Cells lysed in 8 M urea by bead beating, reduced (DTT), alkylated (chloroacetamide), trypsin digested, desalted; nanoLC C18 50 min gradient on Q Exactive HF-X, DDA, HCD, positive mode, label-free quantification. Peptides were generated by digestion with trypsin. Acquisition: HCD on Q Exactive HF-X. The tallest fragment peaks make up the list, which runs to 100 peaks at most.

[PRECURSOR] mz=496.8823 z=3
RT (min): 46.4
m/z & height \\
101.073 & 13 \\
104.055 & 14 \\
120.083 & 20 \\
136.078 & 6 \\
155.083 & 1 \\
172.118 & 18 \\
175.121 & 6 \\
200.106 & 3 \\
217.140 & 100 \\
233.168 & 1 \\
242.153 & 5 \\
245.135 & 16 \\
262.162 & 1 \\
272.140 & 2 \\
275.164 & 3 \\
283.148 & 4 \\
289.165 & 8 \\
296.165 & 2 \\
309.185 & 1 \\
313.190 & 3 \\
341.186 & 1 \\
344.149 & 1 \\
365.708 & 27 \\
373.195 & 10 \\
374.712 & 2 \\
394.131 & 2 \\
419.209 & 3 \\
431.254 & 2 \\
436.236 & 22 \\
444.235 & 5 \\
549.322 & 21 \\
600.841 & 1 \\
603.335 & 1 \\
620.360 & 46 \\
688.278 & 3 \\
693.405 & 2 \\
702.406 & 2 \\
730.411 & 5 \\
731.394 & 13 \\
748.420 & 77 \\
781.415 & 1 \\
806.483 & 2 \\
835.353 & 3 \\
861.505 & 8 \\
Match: FYDDLFDEC(+57.02)HK
How sure: tentative, 60%
Other contenders: none
Annotated peaks: 120.083 [immonium F]; 136.078 [immonium Y]; 283.148 [a2]; 688.278 [y5]; 835.353 [y6]